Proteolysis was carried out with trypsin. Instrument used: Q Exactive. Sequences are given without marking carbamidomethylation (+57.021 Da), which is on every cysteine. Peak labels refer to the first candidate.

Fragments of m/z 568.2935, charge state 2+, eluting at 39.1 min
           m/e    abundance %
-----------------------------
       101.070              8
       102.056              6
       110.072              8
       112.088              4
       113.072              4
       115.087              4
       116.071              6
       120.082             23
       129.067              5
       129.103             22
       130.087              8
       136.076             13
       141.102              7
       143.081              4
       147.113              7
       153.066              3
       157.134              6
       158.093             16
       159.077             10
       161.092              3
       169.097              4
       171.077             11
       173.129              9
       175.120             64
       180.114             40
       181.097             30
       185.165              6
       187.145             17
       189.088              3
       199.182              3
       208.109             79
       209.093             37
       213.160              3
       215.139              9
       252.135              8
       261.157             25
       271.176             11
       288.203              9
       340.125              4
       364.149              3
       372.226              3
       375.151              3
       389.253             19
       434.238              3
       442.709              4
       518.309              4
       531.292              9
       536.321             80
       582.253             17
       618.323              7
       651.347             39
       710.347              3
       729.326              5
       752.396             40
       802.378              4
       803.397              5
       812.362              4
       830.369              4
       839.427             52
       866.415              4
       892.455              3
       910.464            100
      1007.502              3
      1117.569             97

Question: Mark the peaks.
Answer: 175.120 -> y1 +R; 288.203 -> y2 +L; 389.253 -> y3 +T; 536.321 -> y4 +F; 651.347 -> y5 +D; 752.396 -> y6 +T; 839.427 -> y7 +S; 910.464 -> y8 +A; 158.093 -> y1-NH3; 271.176 -> y2-NH3; 372.226 -> y3-NH3; 518.309 -> y4-H2O; 892.455 -> y8-H2O; 208.109 -> b2-H2O; 209.093 -> b2-NH3; 582.253 -> b6-H2O; 729.326 -> b7-H2O; 830.369 -> b8-H2O; 101.070 -> a1; 141.102 -> int. PA-CO; 159.077 -> int. AS; 161.092 -> int. ST-CO; 169.097 -> int. PA; 171.077 -> int. ST-H2O; 187.145 -> int. TL-CO; 189.088 -> int. ST; 215.139 -> int. TL; 364.149 -> int. TDF; 375.151 -> int. ASTD; 112.088 -> R-NH3 immonium; 120.082 -> F immonium

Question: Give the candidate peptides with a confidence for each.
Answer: QPASTDFTLR
Estimated probability: 0.99

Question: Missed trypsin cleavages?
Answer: The peptide contains none.

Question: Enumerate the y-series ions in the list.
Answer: y1, y2, y3, y4, y5, y6, y7 and y8.

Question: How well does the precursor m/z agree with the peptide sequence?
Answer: Compared with the calculated m/z (568.2907), the error amounts to +4.8 ppm.

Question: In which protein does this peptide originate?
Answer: biotin--[biotin carboxyl-carrier protein] ligase (HMPREF9195_01810, A0AA87NPS2, Treponema medium), residues 80 to 89.